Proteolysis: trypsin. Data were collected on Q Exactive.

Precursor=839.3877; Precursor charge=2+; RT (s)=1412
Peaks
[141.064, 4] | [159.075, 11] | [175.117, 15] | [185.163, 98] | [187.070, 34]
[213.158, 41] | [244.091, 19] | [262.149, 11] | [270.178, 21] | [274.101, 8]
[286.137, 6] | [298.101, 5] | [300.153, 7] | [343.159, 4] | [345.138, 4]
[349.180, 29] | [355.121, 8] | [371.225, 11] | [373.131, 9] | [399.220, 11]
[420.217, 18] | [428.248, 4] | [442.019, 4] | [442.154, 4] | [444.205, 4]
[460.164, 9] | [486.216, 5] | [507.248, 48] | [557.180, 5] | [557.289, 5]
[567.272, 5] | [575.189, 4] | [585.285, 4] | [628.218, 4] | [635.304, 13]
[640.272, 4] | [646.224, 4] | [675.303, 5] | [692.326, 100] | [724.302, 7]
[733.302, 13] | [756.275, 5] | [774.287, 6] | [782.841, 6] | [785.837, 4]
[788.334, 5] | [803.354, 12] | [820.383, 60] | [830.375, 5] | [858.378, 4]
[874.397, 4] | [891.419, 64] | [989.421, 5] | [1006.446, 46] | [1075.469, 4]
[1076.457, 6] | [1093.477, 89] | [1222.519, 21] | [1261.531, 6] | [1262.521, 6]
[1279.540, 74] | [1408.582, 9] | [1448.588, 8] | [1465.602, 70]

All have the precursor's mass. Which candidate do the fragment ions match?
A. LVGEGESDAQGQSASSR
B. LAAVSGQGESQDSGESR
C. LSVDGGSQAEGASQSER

Choice A, LVGEGESDAQGQSASSR. In terms of matched b and y ions, the counts are 23 for A, 3 for B and 2 for C.

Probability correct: 99%
Identified fragments: 175.117 -> y1 | 262.149 -> y2 | 349.180 -> y3 | 420.217 -> y4 | 507.248 -> y5 | 635.304 -> y6 | 692.326 -> y7 | 820.383 -> y8 | 891.419 -> y9 | 1006.446 -> y10 | 1093.477 -> y11 | 1222.519 -> y12 | 1279.540 -> y13 | 640.272 -> y13(2+) | 1408.582 -> y14 | 1465.602 -> y15 | 733.302 -> y15(2+) | 782.841 -> y16(2+) | 213.158 -> b2 | 270.178 -> b3 | 399.220 -> b4 | 585.285 -> b6 | 858.378 -> b9 | 675.303 -> y7-17 | 803.354 -> y8-17 | 874.397 -> y9-17 | 989.421 -> y10-17 | 1075.469 -> y11-18 | 1076.457 -> y11-17 | 1261.531 -> y13-18 | 1262.521 -> y13-17 | 1448.588 -> y15-17 | 724.302 -> y15-18(2+) | 567.272 -> b6-18 | 185.163 -> a2 | 371.225 -> a4 | 557.289 -> a6 | 830.375 -> p-18(2+) | 141.064 -> internal SA-18 | 159.075 -> internal SA | 187.070 -> internal GE | 244.091 -> internal GEG | 274.101 -> internal GES | 286.137 -> internal VGE | 343.159 -> internal VGEG | 373.131 -> internal GEGE